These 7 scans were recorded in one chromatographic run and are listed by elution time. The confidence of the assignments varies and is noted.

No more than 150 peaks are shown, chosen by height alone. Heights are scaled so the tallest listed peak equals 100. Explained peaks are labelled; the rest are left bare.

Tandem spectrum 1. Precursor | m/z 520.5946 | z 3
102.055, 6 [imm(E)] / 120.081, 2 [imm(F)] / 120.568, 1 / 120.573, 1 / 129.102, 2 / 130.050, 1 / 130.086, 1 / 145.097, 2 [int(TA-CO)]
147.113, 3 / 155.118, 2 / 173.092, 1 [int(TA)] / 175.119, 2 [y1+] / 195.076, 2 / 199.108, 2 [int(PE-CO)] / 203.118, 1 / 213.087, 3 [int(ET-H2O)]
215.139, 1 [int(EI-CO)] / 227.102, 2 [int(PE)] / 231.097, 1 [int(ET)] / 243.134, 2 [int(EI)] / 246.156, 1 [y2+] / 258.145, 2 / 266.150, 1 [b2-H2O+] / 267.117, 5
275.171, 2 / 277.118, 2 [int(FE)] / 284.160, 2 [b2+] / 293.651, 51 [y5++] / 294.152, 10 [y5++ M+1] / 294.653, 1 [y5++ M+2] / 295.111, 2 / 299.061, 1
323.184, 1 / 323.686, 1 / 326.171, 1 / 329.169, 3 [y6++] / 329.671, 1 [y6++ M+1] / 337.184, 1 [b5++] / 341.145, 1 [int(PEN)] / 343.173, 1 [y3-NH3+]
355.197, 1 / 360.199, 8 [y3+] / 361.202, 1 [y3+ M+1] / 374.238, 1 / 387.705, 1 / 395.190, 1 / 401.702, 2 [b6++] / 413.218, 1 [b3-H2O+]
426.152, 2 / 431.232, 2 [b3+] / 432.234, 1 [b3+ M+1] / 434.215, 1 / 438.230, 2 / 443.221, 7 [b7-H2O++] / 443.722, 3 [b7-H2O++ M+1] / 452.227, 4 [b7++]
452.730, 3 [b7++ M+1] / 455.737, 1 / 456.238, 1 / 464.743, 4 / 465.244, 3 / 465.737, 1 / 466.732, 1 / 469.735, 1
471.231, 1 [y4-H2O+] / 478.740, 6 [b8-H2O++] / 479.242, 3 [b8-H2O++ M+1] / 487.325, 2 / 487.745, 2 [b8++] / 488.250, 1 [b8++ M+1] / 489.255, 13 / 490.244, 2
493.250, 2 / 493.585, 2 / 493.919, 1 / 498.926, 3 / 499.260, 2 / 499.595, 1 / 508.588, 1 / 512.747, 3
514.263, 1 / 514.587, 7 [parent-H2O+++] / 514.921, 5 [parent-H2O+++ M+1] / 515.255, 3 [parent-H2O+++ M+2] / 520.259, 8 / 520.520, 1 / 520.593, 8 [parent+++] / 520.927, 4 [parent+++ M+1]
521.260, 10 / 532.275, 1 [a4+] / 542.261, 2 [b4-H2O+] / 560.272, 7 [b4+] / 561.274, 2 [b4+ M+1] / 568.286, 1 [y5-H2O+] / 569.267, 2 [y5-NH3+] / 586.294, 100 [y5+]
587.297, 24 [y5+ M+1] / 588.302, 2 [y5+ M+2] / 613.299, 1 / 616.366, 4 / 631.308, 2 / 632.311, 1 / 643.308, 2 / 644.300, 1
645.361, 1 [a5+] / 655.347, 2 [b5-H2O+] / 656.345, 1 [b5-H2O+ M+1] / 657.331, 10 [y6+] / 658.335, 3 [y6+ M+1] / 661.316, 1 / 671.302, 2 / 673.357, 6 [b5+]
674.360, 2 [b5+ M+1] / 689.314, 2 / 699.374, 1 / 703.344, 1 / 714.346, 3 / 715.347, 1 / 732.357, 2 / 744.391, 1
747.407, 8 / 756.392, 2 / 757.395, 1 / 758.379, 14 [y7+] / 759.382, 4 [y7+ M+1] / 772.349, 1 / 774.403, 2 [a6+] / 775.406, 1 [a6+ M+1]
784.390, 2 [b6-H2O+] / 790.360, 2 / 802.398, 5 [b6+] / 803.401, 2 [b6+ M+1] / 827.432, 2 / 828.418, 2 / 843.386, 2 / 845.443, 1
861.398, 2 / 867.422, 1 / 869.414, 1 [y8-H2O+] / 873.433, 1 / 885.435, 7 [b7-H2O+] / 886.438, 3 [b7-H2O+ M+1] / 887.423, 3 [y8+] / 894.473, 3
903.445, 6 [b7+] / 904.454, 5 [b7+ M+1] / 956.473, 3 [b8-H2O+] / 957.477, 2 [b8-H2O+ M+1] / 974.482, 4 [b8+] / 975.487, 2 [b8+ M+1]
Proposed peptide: [Delta:H(2)C(2)]-EKFEIETAPENAR 0.85
Share of listed intensity explained: 73%; Bonds covered: 10 of 12; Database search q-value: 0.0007; Protein: Chromosome condensation protein dpy-27 (dpy-27, P48996); Stretches of unproven order: E1-K2, P9-E10

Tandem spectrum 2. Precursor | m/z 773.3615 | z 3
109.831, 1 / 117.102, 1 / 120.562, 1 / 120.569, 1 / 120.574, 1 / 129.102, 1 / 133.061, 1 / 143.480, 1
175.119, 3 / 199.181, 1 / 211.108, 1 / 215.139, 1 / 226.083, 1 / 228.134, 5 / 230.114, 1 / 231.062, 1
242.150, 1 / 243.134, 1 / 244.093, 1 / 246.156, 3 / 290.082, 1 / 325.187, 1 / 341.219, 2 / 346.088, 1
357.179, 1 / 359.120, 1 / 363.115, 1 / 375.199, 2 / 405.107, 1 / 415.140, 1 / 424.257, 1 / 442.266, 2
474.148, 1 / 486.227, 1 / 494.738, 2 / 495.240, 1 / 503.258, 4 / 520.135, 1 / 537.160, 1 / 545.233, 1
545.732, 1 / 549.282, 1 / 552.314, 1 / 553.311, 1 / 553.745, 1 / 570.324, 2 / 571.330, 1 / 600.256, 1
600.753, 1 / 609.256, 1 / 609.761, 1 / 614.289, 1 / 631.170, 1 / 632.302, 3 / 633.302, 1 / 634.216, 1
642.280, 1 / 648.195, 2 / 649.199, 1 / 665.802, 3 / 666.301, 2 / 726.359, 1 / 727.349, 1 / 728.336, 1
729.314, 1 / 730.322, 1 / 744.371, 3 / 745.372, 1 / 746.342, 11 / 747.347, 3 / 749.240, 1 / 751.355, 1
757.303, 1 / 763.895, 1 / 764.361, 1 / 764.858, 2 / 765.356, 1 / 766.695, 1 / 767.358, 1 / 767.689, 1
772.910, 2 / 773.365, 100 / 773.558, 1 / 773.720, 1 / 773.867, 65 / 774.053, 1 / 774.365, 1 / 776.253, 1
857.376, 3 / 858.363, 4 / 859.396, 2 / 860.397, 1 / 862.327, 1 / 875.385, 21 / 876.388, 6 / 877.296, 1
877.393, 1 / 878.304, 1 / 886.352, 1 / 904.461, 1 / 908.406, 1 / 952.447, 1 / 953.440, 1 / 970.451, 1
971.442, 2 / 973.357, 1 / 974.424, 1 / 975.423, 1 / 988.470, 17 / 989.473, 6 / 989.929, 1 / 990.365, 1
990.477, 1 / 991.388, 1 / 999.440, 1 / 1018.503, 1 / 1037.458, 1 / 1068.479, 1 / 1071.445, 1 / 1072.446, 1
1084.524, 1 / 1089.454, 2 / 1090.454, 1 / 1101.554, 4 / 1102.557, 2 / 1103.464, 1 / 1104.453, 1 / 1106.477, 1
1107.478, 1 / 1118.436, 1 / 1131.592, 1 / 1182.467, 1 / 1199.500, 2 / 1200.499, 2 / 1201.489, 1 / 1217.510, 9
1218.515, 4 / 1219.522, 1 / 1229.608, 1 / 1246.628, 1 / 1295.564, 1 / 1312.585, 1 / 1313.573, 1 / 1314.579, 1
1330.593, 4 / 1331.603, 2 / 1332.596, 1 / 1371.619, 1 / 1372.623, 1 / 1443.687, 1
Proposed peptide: no peptide assigned

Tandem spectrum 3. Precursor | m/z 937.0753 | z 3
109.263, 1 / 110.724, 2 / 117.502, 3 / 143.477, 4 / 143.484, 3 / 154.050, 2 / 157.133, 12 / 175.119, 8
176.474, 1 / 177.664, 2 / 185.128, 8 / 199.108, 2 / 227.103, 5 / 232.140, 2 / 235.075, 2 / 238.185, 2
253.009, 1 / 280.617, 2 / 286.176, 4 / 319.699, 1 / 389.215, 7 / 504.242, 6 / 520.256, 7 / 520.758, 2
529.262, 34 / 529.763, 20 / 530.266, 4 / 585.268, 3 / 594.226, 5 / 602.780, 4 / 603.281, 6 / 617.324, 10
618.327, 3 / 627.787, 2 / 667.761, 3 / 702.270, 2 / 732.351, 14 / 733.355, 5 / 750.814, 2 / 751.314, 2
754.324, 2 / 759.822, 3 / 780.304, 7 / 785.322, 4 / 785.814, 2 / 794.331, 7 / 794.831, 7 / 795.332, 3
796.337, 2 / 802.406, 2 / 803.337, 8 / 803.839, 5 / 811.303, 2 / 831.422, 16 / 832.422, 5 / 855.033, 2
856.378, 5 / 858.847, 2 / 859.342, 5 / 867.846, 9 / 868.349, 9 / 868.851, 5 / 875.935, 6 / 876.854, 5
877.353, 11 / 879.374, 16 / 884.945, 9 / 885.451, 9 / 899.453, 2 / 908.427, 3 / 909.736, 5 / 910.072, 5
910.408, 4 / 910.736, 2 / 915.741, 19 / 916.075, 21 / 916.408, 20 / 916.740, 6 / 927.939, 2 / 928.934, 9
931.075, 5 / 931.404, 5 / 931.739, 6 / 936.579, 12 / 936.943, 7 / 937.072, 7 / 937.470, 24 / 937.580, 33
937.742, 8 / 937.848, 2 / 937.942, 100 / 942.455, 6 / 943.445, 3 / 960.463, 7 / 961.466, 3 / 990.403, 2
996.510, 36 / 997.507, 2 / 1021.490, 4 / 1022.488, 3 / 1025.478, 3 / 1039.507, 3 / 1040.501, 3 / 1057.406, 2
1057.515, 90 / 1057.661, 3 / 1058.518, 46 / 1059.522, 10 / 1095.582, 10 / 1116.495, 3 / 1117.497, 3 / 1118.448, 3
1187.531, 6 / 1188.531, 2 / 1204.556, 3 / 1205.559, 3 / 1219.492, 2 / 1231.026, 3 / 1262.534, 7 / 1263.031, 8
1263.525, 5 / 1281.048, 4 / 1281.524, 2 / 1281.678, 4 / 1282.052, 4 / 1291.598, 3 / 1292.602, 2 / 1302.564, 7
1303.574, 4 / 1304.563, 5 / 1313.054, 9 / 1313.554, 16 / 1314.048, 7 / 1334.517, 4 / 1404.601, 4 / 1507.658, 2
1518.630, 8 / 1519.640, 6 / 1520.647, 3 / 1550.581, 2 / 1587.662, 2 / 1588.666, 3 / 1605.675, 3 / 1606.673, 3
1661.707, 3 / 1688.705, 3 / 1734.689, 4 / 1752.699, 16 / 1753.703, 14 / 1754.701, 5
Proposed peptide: unknown

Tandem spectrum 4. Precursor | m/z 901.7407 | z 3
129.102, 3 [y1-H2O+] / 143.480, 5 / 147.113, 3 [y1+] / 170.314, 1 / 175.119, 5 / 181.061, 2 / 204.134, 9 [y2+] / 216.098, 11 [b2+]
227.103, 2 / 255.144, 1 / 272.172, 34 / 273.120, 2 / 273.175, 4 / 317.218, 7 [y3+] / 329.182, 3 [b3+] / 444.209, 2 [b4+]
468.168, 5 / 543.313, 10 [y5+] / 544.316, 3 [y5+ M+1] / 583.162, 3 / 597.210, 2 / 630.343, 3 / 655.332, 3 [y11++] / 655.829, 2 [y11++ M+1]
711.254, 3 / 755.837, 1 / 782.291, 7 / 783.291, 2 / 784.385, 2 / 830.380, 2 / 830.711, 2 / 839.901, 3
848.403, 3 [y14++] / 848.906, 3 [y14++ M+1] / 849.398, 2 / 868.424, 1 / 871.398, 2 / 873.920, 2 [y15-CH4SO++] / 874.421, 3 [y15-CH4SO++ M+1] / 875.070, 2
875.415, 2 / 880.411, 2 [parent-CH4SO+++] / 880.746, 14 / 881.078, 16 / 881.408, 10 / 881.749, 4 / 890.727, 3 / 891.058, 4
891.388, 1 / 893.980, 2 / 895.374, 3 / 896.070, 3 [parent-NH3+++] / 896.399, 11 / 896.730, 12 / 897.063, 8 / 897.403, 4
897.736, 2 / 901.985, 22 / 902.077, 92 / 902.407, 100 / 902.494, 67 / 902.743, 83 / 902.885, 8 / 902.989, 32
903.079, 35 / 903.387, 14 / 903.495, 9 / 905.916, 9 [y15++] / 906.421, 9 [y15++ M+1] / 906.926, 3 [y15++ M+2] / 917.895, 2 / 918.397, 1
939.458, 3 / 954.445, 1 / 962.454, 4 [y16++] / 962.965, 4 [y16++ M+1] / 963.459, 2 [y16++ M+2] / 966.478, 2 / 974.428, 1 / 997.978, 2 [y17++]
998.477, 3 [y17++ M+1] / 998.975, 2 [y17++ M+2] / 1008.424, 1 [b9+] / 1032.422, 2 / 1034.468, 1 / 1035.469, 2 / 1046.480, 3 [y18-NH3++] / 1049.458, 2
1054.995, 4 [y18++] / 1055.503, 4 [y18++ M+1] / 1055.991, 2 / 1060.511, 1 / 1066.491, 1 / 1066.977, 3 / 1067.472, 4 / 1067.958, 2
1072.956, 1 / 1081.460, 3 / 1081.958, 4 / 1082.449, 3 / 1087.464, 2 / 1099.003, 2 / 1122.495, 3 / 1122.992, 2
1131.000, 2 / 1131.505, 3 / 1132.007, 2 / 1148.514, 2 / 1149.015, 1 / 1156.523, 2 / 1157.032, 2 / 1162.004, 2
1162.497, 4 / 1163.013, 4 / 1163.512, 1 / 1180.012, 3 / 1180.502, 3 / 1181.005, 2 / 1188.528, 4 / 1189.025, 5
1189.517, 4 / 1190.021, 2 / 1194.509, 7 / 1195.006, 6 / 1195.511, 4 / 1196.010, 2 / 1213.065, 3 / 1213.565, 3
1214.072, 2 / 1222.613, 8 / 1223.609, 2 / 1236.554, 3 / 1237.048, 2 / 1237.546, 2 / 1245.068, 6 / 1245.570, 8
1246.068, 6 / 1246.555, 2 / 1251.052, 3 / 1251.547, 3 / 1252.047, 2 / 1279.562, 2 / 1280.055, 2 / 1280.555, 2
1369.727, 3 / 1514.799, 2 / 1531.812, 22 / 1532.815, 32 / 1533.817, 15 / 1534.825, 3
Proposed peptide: SQLDENAIDEQESYRNM[Oxidation]VPEIGK + a sodium ion in place of a proton (+21.982 Da) (site open) 0.90
Protein: Condensin complex subunit dpy-26 (dpy-26, G5EGE9)

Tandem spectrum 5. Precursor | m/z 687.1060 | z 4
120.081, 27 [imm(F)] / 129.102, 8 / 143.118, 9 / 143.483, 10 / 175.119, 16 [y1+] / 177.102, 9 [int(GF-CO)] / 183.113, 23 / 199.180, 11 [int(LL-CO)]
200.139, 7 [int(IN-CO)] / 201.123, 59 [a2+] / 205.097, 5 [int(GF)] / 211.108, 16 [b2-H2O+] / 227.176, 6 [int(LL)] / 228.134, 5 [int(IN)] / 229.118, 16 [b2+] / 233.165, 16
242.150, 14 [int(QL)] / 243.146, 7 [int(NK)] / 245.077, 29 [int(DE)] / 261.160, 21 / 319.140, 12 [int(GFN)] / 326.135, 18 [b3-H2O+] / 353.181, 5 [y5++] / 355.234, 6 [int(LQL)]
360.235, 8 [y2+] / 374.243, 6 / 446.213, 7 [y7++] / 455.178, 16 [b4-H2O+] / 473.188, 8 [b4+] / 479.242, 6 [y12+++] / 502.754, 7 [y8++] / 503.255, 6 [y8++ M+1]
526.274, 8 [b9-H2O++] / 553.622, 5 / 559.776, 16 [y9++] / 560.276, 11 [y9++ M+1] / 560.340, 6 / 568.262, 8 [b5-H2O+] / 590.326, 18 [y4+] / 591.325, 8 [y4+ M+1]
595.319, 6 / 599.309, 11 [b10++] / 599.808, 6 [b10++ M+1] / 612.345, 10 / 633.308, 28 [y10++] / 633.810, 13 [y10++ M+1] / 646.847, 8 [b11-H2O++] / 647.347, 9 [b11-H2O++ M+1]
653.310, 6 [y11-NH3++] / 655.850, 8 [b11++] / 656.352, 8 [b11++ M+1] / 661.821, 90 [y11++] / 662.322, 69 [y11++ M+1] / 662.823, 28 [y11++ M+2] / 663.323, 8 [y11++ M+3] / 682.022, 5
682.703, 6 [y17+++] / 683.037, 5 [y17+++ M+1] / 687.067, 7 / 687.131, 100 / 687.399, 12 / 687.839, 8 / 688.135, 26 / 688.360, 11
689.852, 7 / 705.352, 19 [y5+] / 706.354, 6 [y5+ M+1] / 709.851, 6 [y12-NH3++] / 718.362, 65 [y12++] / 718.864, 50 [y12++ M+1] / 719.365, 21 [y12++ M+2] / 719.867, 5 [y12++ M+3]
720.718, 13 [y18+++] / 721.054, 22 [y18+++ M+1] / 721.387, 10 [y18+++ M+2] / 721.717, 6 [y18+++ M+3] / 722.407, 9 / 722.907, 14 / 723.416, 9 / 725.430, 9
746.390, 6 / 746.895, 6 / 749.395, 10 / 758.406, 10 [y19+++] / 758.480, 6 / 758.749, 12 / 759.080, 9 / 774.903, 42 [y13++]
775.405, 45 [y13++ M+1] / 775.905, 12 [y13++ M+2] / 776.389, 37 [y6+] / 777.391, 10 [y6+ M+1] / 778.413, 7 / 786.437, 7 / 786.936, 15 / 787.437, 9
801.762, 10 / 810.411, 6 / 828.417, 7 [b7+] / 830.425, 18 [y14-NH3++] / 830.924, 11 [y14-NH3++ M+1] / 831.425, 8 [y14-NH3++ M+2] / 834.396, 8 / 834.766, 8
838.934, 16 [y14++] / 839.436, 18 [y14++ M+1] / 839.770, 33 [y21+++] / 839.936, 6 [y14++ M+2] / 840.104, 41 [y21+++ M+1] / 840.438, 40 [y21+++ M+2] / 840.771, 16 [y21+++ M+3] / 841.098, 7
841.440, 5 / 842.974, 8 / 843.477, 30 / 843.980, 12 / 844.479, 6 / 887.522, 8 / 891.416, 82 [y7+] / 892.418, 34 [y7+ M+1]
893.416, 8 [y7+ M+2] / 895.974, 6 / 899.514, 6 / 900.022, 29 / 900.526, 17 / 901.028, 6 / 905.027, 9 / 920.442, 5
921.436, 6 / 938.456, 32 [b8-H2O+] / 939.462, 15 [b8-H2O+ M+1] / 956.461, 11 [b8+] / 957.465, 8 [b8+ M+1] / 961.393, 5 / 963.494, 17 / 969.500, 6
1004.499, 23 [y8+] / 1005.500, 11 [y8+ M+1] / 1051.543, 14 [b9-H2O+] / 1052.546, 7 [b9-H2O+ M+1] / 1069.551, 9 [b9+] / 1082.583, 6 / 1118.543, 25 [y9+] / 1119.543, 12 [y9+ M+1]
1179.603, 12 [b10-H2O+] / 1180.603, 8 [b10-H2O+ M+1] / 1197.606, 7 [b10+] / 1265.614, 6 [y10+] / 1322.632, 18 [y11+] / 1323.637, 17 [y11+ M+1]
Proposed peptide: EVDEINKQLQLLGFNIDADTEK[Carbamidomethyl]R 0.85
Elemental formula: C118H193N33O42; Share of listed intensity explained: 72%; Bonds covered: 19 of 22; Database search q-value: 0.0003; Protein: Mitotic chromosome and X-chromosome-associated protein mix-1 (mix-1, Q09591); Stretches of unproven order: E1-V2, D3-E4, T20-E21

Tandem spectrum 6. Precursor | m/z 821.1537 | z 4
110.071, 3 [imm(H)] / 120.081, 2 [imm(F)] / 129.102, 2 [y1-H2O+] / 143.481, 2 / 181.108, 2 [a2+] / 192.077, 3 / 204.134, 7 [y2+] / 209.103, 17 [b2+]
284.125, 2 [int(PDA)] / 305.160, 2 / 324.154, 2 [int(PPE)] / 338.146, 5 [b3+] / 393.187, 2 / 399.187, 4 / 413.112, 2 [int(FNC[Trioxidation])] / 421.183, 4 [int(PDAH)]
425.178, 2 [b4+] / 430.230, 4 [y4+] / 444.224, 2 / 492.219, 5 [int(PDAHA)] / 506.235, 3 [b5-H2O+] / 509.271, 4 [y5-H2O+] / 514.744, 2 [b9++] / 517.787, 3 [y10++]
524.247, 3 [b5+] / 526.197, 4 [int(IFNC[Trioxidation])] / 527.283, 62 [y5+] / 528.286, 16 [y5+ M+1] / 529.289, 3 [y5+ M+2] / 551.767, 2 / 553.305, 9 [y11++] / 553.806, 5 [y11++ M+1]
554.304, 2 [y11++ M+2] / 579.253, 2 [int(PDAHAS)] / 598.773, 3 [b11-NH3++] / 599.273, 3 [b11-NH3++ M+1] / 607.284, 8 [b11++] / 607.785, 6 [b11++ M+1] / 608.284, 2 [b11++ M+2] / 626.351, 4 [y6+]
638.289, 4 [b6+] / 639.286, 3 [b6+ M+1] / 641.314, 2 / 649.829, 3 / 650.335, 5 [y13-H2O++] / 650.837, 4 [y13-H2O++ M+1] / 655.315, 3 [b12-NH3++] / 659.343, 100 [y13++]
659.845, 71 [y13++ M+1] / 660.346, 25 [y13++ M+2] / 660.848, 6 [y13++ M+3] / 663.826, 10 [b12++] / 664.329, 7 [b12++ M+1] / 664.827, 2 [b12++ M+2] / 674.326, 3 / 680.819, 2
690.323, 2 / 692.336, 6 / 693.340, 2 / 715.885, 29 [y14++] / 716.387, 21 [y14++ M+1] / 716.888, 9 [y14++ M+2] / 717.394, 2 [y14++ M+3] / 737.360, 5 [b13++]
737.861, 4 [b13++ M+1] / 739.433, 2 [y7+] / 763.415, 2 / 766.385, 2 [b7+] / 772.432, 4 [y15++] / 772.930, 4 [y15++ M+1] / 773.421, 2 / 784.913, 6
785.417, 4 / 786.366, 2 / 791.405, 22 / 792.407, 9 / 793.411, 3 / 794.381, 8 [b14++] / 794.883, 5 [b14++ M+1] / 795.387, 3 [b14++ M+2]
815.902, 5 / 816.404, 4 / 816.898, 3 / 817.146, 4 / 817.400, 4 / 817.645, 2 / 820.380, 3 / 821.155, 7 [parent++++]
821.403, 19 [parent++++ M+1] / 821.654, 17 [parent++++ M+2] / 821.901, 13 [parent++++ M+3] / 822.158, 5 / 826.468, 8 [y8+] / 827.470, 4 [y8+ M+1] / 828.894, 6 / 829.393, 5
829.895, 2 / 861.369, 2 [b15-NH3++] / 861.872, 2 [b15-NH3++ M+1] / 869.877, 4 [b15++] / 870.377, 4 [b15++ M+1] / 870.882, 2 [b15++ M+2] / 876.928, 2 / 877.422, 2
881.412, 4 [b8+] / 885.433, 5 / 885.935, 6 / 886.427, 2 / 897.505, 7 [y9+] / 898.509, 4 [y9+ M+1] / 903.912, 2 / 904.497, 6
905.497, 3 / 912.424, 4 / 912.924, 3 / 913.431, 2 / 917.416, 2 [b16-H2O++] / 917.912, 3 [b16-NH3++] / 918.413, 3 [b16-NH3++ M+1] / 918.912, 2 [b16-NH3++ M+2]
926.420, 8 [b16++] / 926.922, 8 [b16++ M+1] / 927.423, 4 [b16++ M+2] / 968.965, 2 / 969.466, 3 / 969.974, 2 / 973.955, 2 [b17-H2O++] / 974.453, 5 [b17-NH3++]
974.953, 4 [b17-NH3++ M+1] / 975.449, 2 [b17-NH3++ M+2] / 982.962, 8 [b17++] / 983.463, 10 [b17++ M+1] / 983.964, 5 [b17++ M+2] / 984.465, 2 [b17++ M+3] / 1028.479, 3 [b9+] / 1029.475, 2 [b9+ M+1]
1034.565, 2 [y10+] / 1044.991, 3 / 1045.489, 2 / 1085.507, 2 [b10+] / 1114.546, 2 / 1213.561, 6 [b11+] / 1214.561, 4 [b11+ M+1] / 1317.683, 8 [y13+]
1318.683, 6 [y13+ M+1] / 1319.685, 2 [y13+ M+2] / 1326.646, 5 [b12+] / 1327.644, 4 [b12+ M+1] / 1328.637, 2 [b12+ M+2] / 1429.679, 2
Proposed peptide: AHESVNKDFGQIFNC[Trioxidation]LLPDAHASLVPPEGK 0.90
Elemental formula: C144H221N39O47S; Share of listed intensity explained: 81%; Bonds covered: 25 of 29; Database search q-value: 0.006; Protein: Mitotic chromosome and X-chromosome-associated protein mix-1 (mix-1, Q09591); Stretches of unproven order: A1-H2, P18-D19, P27-E28, G29-K30

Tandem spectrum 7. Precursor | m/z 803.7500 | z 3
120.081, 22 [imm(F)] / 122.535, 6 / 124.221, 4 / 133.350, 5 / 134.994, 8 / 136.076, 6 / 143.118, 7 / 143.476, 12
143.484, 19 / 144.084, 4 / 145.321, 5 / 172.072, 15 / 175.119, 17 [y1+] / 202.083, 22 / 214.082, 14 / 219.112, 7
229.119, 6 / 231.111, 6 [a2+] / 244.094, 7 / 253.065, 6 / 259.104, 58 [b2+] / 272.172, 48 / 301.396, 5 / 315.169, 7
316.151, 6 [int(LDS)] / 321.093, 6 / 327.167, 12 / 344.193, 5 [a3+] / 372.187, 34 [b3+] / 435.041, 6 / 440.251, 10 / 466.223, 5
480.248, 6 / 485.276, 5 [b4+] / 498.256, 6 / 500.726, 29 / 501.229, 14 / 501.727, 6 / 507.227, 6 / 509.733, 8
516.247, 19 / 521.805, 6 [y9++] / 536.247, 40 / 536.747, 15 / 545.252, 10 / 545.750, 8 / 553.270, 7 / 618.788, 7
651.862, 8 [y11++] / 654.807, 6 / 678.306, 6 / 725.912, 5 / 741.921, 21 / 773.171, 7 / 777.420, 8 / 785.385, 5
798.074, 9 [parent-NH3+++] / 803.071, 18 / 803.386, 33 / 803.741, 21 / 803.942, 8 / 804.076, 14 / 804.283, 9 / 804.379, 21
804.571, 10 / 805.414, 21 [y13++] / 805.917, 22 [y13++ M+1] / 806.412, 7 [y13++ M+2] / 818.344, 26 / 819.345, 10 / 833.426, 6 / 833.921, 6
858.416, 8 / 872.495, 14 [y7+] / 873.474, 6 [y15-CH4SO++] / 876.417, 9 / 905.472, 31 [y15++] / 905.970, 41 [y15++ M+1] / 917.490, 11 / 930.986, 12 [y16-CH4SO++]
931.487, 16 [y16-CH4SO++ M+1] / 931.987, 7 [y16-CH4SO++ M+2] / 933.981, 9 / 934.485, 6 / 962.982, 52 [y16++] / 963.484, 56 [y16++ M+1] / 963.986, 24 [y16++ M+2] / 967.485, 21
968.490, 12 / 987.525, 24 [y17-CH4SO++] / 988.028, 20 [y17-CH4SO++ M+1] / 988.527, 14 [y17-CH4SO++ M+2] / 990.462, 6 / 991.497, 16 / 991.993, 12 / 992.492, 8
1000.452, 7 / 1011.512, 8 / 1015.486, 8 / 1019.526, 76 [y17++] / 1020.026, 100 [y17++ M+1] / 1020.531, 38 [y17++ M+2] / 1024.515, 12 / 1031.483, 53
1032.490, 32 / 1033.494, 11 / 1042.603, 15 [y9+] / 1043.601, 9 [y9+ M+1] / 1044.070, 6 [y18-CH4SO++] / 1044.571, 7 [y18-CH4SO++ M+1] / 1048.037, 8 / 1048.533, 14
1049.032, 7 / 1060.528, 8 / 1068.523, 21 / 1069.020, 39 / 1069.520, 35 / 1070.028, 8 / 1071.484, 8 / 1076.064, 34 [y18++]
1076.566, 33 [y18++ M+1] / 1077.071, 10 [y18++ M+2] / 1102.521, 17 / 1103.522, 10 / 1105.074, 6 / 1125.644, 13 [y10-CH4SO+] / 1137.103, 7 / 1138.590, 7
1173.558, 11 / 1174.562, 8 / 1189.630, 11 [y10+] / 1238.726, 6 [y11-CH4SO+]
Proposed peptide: [Carbamidomethyl]-SNILDSIC[Carbamidomethyl]FIM[Oxidation]GINKLDNIR 0.50

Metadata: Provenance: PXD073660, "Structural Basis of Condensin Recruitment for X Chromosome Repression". Taxon: Caenorhabditis elegans. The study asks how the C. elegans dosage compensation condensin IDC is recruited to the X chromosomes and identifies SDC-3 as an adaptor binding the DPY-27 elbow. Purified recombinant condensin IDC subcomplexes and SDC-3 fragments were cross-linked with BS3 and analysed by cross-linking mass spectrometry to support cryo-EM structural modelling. The digestion used trypsin. MS used: Orbitrap Ascend.